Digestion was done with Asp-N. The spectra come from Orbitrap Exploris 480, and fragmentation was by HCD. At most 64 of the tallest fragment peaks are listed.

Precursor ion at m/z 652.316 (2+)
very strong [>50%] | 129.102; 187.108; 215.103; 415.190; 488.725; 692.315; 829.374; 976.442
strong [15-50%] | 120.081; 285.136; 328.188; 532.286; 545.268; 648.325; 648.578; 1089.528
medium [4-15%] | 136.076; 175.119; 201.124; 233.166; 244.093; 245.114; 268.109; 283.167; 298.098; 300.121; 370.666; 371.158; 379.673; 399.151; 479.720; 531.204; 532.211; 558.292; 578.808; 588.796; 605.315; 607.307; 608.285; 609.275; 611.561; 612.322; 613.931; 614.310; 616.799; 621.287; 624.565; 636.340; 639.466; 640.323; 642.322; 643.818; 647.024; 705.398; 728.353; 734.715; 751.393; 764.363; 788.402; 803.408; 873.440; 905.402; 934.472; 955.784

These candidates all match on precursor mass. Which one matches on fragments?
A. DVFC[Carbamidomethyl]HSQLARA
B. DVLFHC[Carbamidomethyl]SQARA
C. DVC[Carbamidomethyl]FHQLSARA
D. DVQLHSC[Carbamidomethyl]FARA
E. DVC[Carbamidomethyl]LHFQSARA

Selected: B, DVLFHC[Carbamidomethyl]SQARA. The b and y ion matches total 3 for A, 10 for B, 3 for C, 3 for D and 4 for E.

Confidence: 0.99
Peak assignments:
| m/z | ion |
|---|---|
| 120.08 | immonium F |
| 187.11 | a(2) |
| 215.10 | b(2) |
| 285.14 | internal FH |
| 298.10 | internal HC[Carbamidomethyl] |
| 328.19 | b(3) |
| 415.19 | y(7)^2 |
| 479.72 | y(8)-H2O^2 |
| 488.73 | y(8)^2 |
| 532.29 | y(5) |
| 545.27 | y(9)^2 |
| 692.32 | y(6) |
| 829.37 | y(7) |
| 976.44 | y(8) |
| 1089.53 | y(9) |